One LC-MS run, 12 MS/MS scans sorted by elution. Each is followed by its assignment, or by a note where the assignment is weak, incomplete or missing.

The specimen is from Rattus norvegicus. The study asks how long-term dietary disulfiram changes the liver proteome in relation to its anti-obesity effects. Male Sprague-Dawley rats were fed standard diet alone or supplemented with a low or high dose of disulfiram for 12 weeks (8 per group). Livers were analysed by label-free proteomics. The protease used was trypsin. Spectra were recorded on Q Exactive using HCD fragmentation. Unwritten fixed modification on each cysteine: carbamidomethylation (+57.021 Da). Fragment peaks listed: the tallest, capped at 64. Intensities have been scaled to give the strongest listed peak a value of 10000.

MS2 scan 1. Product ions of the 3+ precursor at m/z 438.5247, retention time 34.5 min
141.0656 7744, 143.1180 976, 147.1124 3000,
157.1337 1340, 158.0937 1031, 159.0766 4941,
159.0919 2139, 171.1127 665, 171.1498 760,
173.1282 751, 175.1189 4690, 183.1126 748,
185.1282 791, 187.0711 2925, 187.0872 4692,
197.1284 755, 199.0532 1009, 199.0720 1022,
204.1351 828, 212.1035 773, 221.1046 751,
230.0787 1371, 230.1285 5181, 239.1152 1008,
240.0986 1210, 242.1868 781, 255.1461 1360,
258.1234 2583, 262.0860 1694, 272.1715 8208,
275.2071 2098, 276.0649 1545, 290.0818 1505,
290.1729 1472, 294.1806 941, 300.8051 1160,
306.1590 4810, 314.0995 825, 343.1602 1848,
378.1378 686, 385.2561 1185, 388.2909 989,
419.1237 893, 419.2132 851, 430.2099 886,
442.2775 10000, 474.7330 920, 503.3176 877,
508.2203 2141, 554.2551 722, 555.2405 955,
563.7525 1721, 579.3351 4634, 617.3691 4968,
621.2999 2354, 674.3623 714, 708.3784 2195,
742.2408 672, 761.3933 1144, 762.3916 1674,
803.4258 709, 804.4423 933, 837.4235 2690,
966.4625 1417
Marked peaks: y1 +R at 175.1189 | y2 +P at 272.1715 | y3 +I at 385.2561 | y4 +G at 442.2775 | y5 +H at 579.3351 | y5++ at 290.1729 | y6 +E at 708.3784 | y7 +E at 837.4235 | y7++ at 419.2132 | y8 +E at 966.4625 | y9++ +C at 563.7525 | b2 +AD at 187.0711 | y1-NH3 at 158.0937 | y2-NH3 at 255.1461 | y8-H2O++ at 474.7330 | y9-NH3++ at 555.2405 | a2 at 159.0766 | internal CEE at 419.1237
Shortlist:
#1 ADCEEEHGIPR with an M+1 precursor: confident
Backbone bonds with an ion: 9 of 10

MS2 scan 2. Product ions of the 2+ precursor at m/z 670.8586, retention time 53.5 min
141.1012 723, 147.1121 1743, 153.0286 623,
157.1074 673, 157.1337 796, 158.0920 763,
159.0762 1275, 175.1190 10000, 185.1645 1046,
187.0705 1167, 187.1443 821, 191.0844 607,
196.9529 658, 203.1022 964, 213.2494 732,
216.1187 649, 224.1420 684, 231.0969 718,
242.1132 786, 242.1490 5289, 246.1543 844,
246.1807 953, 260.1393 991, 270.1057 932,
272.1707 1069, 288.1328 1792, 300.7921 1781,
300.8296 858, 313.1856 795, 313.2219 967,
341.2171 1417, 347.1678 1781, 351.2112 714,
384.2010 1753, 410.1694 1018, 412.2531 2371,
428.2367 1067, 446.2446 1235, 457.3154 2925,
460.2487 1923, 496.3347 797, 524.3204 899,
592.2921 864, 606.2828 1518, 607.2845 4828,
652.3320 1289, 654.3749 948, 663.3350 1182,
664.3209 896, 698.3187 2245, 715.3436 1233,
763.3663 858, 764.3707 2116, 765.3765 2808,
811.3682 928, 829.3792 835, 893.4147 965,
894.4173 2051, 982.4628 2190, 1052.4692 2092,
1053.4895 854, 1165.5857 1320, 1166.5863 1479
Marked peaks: y1 +R at 175.1190 | y3 +RD at 446.2446 | y6 +PGD at 715.3436 | y7 +N at 829.3792 | b3 +GAL at 242.1490 | b4 +V at 341.2171 | b5 +A at 412.2531 | b12 at 1165.5857 | y1-H2O at 157.1074 | y1-NH3 at 158.0920 | y3-H2O at 428.2367 | y6-NH3 at 698.3187 | y7-H2O at 811.3682 | y9-NH3 at 982.4628 | b3-H2O at 224.1420 | a4 at 313.2219 | internal PGD at 270.1057 | b12 isotope at 1166.5863
Shortlist:
#1 GALVAVNPGDRDR with an M+1 precursor: confident
Backbone bonds with an ion: 7 of 12

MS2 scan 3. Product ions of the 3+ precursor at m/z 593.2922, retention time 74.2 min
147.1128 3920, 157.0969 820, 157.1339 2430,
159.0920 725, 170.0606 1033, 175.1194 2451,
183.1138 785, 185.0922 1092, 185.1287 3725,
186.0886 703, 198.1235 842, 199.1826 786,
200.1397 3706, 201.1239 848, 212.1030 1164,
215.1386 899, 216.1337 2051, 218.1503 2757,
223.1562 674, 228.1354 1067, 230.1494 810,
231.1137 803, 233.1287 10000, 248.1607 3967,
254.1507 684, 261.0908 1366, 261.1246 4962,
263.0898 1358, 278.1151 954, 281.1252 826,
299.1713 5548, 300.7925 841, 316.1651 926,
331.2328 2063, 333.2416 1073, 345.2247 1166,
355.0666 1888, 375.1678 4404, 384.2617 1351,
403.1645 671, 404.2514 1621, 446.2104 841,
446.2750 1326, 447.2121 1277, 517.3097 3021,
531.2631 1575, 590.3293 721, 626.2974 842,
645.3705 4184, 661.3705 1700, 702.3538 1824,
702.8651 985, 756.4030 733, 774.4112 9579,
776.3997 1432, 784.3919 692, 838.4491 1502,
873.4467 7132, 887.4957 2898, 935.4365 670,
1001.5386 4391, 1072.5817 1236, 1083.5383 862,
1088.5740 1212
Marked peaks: y1 +K at 147.1128 | y2 +T at 248.1607 | y4 +GV at 404.2514 | y5 +W at 590.3293 | y6 +A at 661.3705 | y7 +D at 776.3997 | y8 +P at 873.4467 | y9 +K at 1001.5386 | y10 +S at 1088.5740 | y13++ +PSM at 702.3538 | b2 +PY at 261.1246 | b3 +N at 375.1678 | y2-H2O at 230.1494 | a2 at 233.1287 | internal PSMS at 403.1645 | internal PSMSK at 531.2631 | internal PDAWGV at 626.2974 | imm W at 159.0920
Shortlist:
#1 PYNPSMSKPDAWGVTK: confident
Backbone bonds with an ion: 11 of 15

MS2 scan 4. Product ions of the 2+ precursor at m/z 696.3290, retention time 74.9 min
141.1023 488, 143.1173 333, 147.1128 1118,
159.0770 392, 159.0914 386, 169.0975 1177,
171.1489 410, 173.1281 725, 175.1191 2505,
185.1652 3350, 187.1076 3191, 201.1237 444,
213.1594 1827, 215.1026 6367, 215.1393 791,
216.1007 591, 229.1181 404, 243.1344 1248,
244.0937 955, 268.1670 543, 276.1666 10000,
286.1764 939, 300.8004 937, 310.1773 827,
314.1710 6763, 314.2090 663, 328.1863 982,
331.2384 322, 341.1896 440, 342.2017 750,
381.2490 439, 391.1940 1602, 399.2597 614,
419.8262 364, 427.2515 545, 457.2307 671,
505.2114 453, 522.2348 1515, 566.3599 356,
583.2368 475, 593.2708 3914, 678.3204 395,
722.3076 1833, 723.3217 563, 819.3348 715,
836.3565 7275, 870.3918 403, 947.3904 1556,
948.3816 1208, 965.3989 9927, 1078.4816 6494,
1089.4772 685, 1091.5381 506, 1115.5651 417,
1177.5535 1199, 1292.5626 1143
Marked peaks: y1 +R at 175.1191 | y2 +T at 276.1666 | y3 +D at 391.1940 | y4 +M at 522.2348 | y5 +A at 593.2708 | y6 +Q(deam) at 722.3076 | y7 +N at 836.3565 | y8 +E at 965.3989 | y9 +L at 1078.4816 | y10 +V at 1177.5535 | b2 +VD at 215.1026 | b3 +V at 314.1710 | b4 +L at 427.2515 | y4-NH3 at 505.2114 | y7-NH3 at 819.3348 | y8-H2O at 947.3904 | y8-NH3 at 948.3816 | a2 at 187.1076 | a3 at 286.1764 | a4 at 399.2597 | internal VL-CO at 185.1652 | internal VL at 213.1594 | internal LE-CO at 215.1393 | internal LE at 243.1344 | internal EN at 244.0937 | internal DVL at 328.1863 | internal VLE at 342.2017 | internal DVLE at 457.2307
Shortlist:
#1 VDVLENQ(deam)AMDTR: confident
Backbone bonds with an ion: 10 of 11

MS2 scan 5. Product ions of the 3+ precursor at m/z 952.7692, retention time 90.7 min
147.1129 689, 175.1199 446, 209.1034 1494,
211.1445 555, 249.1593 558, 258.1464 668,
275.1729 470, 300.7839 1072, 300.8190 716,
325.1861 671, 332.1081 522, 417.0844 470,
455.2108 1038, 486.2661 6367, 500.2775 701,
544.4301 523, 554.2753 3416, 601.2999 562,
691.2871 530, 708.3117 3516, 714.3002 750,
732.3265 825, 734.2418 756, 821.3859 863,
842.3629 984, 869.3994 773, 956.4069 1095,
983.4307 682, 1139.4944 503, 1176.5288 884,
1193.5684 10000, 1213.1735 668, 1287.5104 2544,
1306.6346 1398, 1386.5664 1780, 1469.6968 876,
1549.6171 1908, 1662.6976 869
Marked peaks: y1 +K at 147.1129 | y2 +Q at 275.1729 | y4 +PN at 486.2661 | y5 +D at 601.2999 | y6 +M at 732.3265 | y7 +H at 869.3994 | y8 +N at 983.4307 | y10 +PL at 1193.5684 | y11 +I at 1306.6346 | y12 +Y at 1469.6968 | b2 +HA at 209.1034 | b4 +M(ox)V at 455.2108 | b5 +V at 554.2753 | b6 +C at 714.3002 | b7 +Q at 842.3629 | b8 +N at 956.4069 | b11 +TDD at 1287.5104 | b12 +V at 1386.5664 | b13 +Y at 1549.6171 | b14 +I at 1662.6976 | y2-NH3 at 258.1464 | y10-NH3 at 1176.5288 | internal IP at 211.1445 | internal PLN at 325.1861 | internal TDD at 332.1081 | internal PLNHMD at 708.3117
Shortlist:
#1 HAM(ox)VVCQNTDDVYIPLNHMDPNQK with an M+1 precursor: confident
Backbone bonds with an ion: 17 of 23

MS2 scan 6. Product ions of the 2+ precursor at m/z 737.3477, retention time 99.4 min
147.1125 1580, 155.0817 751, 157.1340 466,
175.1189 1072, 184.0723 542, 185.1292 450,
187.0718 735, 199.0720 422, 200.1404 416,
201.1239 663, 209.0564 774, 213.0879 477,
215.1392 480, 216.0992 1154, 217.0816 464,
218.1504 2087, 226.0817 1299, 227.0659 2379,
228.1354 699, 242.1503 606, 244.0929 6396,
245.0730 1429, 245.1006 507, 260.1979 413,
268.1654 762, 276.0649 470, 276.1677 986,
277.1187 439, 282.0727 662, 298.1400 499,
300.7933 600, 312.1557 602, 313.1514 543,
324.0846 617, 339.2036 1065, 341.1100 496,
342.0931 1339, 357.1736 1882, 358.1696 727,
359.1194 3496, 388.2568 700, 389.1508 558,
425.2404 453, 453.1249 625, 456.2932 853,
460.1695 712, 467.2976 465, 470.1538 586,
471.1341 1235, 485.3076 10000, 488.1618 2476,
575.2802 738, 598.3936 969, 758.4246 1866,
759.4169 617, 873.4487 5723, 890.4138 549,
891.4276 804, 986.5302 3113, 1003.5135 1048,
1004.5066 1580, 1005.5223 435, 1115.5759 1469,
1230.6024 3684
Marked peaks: y1 +K at 147.1125 | y2 +A at 218.1504 | y4 +GL at 388.2568 | y5 +P at 485.3076 | y6 +L at 598.3936 | y7 +C at 758.4246 | y8 +D at 873.4487 | y9 +I at 986.5302 | y10 +E at 1115.5759 | y11 +D at 1230.6024 | b2 +DQ at 244.0929 | b3 +D at 359.1194 | b4 +E at 488.1618 | y2-H2O at 200.1404 | y2-NH3 at 201.1239 | b2-H2O at 226.0817 | b2-NH3 at 227.0659 | b3-H2O at 341.1100 | b3-NH3 at 342.0931 | b4-H2O at 470.1538 | b4-NH3 at 471.1341 | a2 at 216.0992 | a4 at 460.1695 | internal PG at 155.0817 | internal LA-CO at 157.1340 | internal LA at 185.1292 | internal GLA at 242.1503 | internal LPG at 268.1654 | internal DC at 276.0649 | internal PGLA at 339.2036 | internal IDC at 389.1508
Shortlist:
#1 DQDEIDCLPGLAK: confident
Backbone bonds with an ion: 10 of 12

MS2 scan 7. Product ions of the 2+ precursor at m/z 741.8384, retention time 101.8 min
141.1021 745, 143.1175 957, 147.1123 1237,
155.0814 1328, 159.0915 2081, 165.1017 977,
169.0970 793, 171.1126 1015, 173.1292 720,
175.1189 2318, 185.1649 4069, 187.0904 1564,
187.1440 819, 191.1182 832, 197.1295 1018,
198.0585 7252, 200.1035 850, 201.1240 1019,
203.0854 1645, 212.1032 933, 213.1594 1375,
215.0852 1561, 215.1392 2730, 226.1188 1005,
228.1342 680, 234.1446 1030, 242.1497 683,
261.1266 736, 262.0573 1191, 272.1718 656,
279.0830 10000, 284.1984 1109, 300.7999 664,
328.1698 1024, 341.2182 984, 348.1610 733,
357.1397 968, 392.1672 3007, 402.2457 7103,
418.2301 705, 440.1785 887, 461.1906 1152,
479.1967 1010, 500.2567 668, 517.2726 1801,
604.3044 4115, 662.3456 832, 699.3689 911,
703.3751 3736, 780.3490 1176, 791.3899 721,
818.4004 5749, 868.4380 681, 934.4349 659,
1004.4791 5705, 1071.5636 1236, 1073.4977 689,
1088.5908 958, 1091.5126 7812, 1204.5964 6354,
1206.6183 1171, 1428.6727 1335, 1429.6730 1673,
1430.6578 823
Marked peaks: y1 +R at 175.1189 | y4 +GVA at 402.2457 | y5 +N(deam) at 517.2726 | y6 +S at 604.3044 | y7 +V at 703.3751 | y8 +D at 818.4004 | y9 +W at 1004.4791 | y10 +S at 1091.5126 | y11 +L at 1204.5964 | b2 +MM(ox) at 279.0830 | b3 +L at 392.1672 | b4 +S at 479.1967 | y10-H2O at 1073.4977 | b2-CH4SO at 215.0852 | b3-CH4SO at 328.1698 | b4-H2O at 461.1906 | internal VA-CO at 143.1175 | internal VA at 171.1126 | internal LS-CO at 173.1292 | internal LS at 201.1240 | internal GVA at 228.1342 | internal M(ox)L at 261.1266 | internal M(ox)LS at 348.1610 | imm W at 159.0915
Shortlist:
#1 MM(ox)LSWDVSN(deam)GVAR: likely
#2 M(ox)MLSWDVSN(deam)GVAR: unlikely

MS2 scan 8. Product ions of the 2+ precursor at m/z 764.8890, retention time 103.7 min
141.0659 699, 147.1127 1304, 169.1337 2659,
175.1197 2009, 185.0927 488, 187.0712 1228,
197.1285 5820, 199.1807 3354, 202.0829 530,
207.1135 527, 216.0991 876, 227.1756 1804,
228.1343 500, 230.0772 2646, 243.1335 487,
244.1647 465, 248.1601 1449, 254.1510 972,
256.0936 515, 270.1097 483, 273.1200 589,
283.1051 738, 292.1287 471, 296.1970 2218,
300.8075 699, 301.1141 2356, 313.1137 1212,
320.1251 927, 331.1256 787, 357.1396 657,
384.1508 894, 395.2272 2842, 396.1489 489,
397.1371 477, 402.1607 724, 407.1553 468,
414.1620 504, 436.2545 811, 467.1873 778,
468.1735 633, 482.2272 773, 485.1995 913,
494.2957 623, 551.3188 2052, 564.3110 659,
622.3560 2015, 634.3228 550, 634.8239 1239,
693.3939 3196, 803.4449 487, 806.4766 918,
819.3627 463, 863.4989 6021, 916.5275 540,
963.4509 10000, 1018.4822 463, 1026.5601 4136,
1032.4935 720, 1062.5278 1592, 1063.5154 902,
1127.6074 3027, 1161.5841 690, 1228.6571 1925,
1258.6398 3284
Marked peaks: y1 +K at 147.1127 | y2 +T at 248.1601 | y3 +F at 395.2272 | y4 +V at 494.2957 | y5 +G at 551.3188 | y6 +A at 622.3560 | y7 +A at 693.3939 | y8 +L at 806.4766 | y9 +G at 863.4989 | y10 +Y at 1026.5601 | y11 +T at 1127.6074 | y11++ at 564.3110 | y12 +T at 1228.6571 | b2 +AN(deam) at 187.0712 | b3 +N at 301.1141 | b4 +T at 402.1607 | b3-H2O at 283.1051 | b4-H2O at 384.1508 | b5-H2O at 485.1995 | a3 at 273.1200 | internal AGV at 228.1343 | internal N(deam)NT-H2O at 313.1137 | internal N(deam)NT at 331.1256
Shortlist:
#1 AN(deam)NTTYGLAAGVFTK: confident
Backbone bonds with an ion: 13 of 14

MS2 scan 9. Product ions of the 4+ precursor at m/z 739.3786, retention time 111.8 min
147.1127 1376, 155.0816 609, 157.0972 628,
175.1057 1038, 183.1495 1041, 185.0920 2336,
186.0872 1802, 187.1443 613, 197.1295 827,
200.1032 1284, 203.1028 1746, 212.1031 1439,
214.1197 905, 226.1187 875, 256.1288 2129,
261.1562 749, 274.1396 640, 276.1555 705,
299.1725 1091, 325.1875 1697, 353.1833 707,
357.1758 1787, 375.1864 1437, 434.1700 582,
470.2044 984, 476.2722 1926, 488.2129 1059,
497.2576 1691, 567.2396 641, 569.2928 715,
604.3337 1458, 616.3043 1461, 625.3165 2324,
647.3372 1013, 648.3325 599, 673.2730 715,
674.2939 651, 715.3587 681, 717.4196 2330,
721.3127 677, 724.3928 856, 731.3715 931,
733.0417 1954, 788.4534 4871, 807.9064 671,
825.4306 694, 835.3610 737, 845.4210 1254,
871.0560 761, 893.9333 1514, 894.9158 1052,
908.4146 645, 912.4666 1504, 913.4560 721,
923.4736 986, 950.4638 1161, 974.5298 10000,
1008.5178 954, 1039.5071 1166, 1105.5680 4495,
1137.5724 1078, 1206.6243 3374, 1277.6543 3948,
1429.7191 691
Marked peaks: y1 +K at 147.1127 | y2 +N at 261.1562 | y13 at 1429.7191 | y13++ at 715.3587 | y16++ +GGA at 807.9064 | y18++ +GN(deam) at 893.9333 | y19++ +I at 950.4638 | b2 +GQ at 186.0872 | b3 +I at 299.1725 | b7 at 731.3715 | b8 +N at 845.4210
Shortlist:
#1 GQILTM(ox)ANPIIGN(deam)GGAPDTTARDELGLNK: probable
Backbone bonds with an ion: 10 of 28

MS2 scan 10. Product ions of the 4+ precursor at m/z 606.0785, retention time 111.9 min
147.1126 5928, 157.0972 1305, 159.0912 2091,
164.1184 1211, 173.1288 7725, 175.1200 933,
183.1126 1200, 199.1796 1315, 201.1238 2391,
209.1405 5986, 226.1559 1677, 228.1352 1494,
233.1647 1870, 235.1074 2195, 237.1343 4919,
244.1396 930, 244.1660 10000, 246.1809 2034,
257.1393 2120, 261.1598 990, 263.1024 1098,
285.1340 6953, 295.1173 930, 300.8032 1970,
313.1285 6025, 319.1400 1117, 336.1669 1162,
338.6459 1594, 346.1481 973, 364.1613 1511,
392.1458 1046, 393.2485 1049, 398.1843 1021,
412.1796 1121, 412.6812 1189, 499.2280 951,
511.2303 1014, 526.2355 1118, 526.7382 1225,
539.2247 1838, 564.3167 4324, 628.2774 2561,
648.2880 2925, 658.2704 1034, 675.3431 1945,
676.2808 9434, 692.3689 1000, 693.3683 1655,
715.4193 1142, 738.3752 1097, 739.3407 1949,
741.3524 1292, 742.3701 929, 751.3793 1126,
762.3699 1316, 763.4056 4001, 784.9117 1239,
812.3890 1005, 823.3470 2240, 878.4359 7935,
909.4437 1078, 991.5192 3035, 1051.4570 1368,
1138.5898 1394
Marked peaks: y1 +K at 147.1126 | y2 +P at 244.1660 | y6 at 715.4193 | b2 +HV at 237.1343 | b4 +DF at 499.2280 | b5 +E at 628.2774 | b6 +L at 741.3524 | b7 +A at 812.3890 | b13++ at 784.9117 | y2-H2O at 226.1559 | a2 at 209.1405 | internal DFE at 392.1458 | imm W at 159.0912
Shortlist:
#1 HVDFELAVQRPLYHTAWIPK with an M+1 precursor: probable
Backbone bonds with an ion: 9 of 19

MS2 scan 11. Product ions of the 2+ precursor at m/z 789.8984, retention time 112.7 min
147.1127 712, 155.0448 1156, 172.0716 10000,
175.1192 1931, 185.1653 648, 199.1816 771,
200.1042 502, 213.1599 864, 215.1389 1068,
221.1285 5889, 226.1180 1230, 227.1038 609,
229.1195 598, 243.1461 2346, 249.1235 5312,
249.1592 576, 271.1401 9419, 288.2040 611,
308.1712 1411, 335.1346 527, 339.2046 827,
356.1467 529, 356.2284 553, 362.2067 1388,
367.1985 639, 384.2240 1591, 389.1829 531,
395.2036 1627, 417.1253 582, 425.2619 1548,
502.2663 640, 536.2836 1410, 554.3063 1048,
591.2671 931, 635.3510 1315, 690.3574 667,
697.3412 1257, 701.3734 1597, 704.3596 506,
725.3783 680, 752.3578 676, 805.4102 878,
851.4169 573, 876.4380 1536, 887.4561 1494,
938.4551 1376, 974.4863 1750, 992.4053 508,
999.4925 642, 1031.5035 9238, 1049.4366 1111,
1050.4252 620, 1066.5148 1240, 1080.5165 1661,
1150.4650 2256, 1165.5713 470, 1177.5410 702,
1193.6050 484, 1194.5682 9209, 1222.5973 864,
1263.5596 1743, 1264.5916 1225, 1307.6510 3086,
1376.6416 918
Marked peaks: y1 +R at 175.1192 | y2 +I at 288.2040 | y3 +H at 425.2619 | y4 +E at 554.3063 | y5 +F at 701.3734 | y6 +W at 887.4561 | y7 +S at 974.4863 | y8 +G at 1031.5035 | y9 +Y at 1194.5682 | y10 +L at 1307.6510 | b2 +GN at 172.0716 | b3 +V at 271.1401 | b4 +L at 384.2240 | y9-NH3 at 1177.5410 | b2-NH3 at 155.0448 | b4-NH3 at 367.1985 | a3 at 243.1461 | a4 at 356.2284 | internal VL-CO at 185.1653 | internal VL at 213.1599
Shortlist:
#1 GNVLYGSWFEHIR with an M+1 precursor: confident
Backbone bonds with an ion: 11 of 12

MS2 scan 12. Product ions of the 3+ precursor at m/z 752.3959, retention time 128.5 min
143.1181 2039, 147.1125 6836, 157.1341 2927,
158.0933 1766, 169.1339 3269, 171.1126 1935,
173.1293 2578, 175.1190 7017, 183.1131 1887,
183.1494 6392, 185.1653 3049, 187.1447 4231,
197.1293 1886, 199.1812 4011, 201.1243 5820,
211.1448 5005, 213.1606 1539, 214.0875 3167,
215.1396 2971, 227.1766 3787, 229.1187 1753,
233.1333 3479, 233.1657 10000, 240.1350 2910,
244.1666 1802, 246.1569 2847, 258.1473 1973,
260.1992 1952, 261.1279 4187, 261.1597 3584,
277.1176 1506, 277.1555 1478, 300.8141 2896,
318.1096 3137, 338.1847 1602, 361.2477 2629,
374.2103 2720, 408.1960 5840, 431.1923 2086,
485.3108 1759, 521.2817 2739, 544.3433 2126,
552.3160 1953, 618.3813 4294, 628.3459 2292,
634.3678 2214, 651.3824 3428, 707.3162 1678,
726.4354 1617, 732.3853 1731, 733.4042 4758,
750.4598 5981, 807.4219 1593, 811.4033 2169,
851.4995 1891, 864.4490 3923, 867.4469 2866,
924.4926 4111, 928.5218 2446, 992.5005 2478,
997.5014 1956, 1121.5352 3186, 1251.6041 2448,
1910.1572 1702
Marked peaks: y1 +K at 147.1125 | y2 +L at 260.1992 | y3 +T at 361.2477 | y6 +GTV at 618.3813 | y7 +D at 733.4042 | y8 +M at 864.4490 | y9 +Q at 992.5005 | y10 +E at 1121.5352 | y15++ at 867.4469 | y17++ +M(ox)L at 997.5014 | b2 +LF at 261.1597 | b3 +M(ox) at 408.1960 | b4 +L at 521.2817 | b5 +L at 634.3678 | y5-NH3 at 544.3433 | a2 at 233.1657 | internal M(ox)LL at 374.2103
Shortlist:
#1 LFM(ox)LLLEKEEQMDGTVTLK with an M+1 precursor: confident
Backbone bonds with an ion: 12 of 18